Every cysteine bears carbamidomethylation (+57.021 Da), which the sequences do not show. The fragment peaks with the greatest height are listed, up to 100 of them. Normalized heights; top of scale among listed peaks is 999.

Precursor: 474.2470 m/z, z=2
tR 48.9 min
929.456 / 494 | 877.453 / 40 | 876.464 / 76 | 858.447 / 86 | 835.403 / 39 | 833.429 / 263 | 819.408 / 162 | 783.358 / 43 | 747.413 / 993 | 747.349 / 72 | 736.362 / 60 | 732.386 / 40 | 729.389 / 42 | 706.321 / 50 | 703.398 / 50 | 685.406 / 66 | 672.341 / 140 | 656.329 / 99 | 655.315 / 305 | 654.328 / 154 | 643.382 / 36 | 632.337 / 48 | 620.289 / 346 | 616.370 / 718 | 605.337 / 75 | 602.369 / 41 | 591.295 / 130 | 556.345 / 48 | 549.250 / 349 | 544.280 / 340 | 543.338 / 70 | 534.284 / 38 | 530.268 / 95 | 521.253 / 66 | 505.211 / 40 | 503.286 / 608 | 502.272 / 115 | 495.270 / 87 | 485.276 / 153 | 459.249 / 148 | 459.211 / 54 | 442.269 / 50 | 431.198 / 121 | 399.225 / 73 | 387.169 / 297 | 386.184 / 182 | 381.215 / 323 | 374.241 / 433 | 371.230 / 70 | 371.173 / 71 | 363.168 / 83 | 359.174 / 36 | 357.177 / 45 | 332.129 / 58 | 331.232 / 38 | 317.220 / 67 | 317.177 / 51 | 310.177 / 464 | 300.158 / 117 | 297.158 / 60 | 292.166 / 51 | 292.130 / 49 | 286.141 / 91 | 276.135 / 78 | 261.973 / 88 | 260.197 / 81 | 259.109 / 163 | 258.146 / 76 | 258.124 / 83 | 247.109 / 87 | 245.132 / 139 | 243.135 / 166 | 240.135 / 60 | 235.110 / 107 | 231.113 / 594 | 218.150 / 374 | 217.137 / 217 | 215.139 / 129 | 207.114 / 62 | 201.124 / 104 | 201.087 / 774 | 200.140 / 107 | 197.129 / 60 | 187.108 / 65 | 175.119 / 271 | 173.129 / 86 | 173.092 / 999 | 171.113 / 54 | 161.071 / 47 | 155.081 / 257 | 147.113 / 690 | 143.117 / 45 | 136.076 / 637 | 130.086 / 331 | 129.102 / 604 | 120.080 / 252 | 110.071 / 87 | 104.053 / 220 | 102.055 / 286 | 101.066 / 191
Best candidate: AEMLEGVAK
Match confidence: 99%
Modifications: none | Calculated monoisotopic mass: 946.4794 Da | Error: +0.1 ppm | Share of listed intensity explained: 44% | Cleavages seen: 8 of 8 | Observed mass: 946.479 Da | Stretches of unproven order: none
Labelled peaks: imm(E) (102.055), imm(M) (104.053), y(1)-H2O (129.102), y(1)-NH3 (130.086), y(1) (147.113), a(2) (173.092), y(2)-H2O (200.140), b(2) (201.087), y(2)-NH3 (201.124), y(2) (218.150), internal EGV (286.141), internal LEG (300.158), y(3) (317.220), b(3) (332.129), internal EGVA (357.177), y(4) (374.241), internal LEGV (399.225), internal MLEG (431.198), y(5)-H2O (485.276), y(5) (503.286), y(6) (616.370), y(7)-H2O (729.389), y(7) (747.413), y(8)-H2O (858.447), y(8) (876.464)
Probably mixed in: QFQYAYK [z=2] - b(2) (276.135), y(2) (310.177), y(3) (381.215), y(4) (544.280), y(5) (672.341), y(6) (819.408)

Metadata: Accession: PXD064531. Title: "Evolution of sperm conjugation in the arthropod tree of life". Experimental condition: organism: Cuerna striata; material: spermatostyles (pooled from several males); extract: SDS-PAGE gel slice, in-gel tryptic digest; fraction: gel slice 2. For digestion, trypsin was used. Instrument for these spectra: Orbitrap Fusion Lumos.